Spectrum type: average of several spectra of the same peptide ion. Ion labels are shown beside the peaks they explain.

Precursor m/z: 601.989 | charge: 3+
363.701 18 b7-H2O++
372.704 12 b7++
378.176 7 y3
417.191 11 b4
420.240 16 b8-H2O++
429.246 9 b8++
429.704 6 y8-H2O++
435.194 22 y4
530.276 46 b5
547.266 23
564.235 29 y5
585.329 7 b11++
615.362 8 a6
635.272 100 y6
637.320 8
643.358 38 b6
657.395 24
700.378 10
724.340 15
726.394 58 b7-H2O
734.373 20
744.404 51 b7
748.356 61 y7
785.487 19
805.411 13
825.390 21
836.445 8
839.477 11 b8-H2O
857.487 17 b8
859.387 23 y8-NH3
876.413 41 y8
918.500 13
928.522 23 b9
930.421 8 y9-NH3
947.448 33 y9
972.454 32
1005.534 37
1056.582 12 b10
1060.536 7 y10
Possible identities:
- HHAALITLAQIAEGC[Carbamidomethyl]AK [0.99]
PTMs: carbamidomethylation on C15 | Monoisotopic mass: 1802.9461 Da | Intensity explained: 74% | Order taken from the database: H1-A4, C15-K17

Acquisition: Origin (species): Zea mays. The technique used to fragment the peptides was CID.